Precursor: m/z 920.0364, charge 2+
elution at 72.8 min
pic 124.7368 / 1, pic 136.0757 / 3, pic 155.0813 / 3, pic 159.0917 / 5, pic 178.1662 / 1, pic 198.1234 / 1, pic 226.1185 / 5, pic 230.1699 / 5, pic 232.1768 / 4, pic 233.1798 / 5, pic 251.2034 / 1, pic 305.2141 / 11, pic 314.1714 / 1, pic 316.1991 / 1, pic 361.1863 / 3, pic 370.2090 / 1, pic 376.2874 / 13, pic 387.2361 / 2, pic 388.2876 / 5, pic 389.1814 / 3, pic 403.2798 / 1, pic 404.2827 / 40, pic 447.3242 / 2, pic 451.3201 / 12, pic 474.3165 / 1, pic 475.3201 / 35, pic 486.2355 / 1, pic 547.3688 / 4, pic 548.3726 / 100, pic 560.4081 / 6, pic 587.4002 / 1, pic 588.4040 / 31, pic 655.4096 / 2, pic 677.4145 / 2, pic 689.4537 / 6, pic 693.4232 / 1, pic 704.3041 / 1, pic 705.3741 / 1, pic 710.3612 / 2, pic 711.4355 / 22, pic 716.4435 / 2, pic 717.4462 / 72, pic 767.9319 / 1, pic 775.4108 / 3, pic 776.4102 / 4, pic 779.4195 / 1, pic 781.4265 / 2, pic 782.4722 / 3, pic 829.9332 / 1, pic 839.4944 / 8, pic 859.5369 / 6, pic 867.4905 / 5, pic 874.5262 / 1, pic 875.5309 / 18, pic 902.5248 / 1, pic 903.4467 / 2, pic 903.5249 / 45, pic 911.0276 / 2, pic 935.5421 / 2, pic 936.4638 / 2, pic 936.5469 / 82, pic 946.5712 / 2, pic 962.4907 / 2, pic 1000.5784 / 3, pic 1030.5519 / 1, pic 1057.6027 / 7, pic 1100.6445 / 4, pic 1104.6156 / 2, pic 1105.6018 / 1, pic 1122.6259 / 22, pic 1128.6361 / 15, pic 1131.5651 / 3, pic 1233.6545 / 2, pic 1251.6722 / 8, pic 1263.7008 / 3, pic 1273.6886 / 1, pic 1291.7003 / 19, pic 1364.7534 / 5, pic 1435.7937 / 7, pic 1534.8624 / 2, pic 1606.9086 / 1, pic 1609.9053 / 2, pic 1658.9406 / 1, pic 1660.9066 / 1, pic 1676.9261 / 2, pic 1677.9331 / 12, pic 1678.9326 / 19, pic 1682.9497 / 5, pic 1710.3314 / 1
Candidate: [+304.2071]-VAIEWPGAYPK[+304.2071]
Confidence: confident
Close rivals: n/a
Molecular formula: C76[13C]14H137N15[15N]4O21 | Precursor mass error: -0.3 ppm | Matched intensity: 82% | Protein's organism: Mus musculus | Observed mass: 1838.058 Da | Stretches of unproven order: none
Assigned peaks: imm. Y at 136.08; PG internal at 155.08; imm. W at 159.09; PGA internal at 226.12; whole tag at 305.21; AIE internal at 314.17; a1 at 376.29; PGAY internal at 389.18; b1 at 404.28; a2 at 447.32; y1 at 451.32; b2 at 475.32; PGAYP internal at 486.24; y2 at 548.37; a3 at 560.41; b3 at 588.40; a4 at 689.45; y3-H2O at 693.42; y3 at 711.44; b4 at 717.45; y4 at 782.47; y5 at 839.49; a5 at 875.53; b5 at 903.52; prec-H2O++ at 911.03; y6 at 936.55; b6 at 1000.58; b7 at 1057.60; a8 at 1100.64; y7-NH3 at 1105.60; y7 at 1122.63; b8 at 1128.64; y8-H2O at 1233.65; y8 at 1251.67; a9 at 1263.70; b9-H2O at 1273.69; b9 at 1291.70; y9 at 1364.75; y10 at 1435.79

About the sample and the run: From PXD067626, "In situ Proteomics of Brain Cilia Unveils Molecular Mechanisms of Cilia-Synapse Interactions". The sample originates from Mus musculus. Sample conditions: extract: streptavidin-enriched biotinylated proteins; fraction: fraction 9. Cleaved with trypsin. The data were collected using HCD fragmentation.